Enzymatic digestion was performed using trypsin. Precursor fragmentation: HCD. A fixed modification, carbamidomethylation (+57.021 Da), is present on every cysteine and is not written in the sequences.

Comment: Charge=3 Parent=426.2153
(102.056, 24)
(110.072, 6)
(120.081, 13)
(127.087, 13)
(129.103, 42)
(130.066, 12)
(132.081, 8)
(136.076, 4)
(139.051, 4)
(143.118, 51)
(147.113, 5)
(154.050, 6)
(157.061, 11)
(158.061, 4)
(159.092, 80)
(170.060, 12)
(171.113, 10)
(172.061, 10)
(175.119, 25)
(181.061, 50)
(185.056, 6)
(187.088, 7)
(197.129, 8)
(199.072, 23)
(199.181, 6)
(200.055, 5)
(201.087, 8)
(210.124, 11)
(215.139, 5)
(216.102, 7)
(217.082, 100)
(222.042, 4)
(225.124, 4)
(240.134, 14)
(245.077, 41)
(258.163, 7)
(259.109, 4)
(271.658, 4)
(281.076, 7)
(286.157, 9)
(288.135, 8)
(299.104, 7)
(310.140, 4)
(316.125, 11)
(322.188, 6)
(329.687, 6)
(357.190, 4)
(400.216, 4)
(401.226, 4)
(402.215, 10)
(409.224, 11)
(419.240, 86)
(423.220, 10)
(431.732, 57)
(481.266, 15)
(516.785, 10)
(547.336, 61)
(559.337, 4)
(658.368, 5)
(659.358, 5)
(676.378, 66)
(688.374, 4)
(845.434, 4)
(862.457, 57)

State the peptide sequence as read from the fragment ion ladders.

The uncharged mass of the precursor at m/z 426.2153 (3+) is 1275.624 Da.

The y ions, taken from the C-terminus, build up from water plus a proton (19.018):
y1 175.119: +156.101 = R
y2 322.188: +147.069 = F
y3 419.240: +97.052 = P
y4 547.336: +128.096 = K
y5 676.378: +129.042 = E
y6 862.457: +186.079 = W
The gap from the last y ion to the whole peptide (MH+) is 414.17, which corresponds to a stretch of undetermined residues

Sequence with mass gaps: [gap 414.17]WEKPFR.

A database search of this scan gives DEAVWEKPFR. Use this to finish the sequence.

414.17: DEAV, 414.175 by calculation
Total: 1275.625 Da calculated, 1275.624 Da from the precursor.

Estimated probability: 0.99
Assignments: 175.119 [y1] | 322.188 [y2] | 419.240 [y3] | 210.124 [y3(2+)] | 547.336 [y4] | 676.378 [y5] | 862.457 [y6] | 431.732 [y6(2+)] | 481.266 [y7(2+)] | 516.785 [y8(2+)] | 245.077 [b2] | 401.226 [y3-18] | 402.215 [y3-17] | 658.368 [y5-18] | 659.358 [y5-17] | 329.687 [y5-18(2+)] | 845.434 [y6-17] | 423.220 [y6-17(2+)] | 217.082 [a2] | 143.118 [internal AV-28] | 171.113 [internal AV] | 201.087 [internal EA] | 286.157 [internal VW] | 357.190 [internal AVW] | 102.056 [imm E] | 120.081 [imm F] | 159.092 [imm W]